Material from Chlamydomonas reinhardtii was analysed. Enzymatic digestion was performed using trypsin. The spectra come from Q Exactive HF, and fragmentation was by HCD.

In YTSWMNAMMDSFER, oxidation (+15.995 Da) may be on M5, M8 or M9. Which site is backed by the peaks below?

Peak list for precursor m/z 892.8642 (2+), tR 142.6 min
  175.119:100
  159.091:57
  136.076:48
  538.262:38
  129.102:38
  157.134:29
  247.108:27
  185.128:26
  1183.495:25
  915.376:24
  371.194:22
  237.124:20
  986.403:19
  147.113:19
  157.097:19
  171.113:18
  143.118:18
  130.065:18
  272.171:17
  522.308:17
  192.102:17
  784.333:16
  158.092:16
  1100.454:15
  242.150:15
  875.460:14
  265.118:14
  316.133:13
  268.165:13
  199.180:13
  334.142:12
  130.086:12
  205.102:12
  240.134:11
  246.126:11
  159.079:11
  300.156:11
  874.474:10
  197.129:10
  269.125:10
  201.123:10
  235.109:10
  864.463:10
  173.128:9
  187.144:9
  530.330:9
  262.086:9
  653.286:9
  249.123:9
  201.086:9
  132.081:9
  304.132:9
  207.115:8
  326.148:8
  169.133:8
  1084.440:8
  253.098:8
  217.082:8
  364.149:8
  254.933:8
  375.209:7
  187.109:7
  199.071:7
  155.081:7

The residue carrying it is M5: YTSWM(ox)NAMMDSFER. The assignment to M5 agrees with y7 at 915.376, y8 at 986.403 and y9 at 1100.454, while the assignment to M8 does not. y6 at 784.333, y7 at 915.376 and y8 at 986.403 can be explained by M5 but not by M9.

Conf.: high
Assigned peaks: y1 at 175.119, y4 at 538.262, y5 at 653.286, y6 at 784.333, y7 at 915.376, y8 at 986.403, y9 at 1100.454, b2 at 265.118, y1-17 at 158.092, y10-64 at 1183.495, b2-18 at 247.108, b3-18 at 334.142, a2 at 237.124, int SFE at 364.149, immonium Y at 136.076, immonium W at 159.091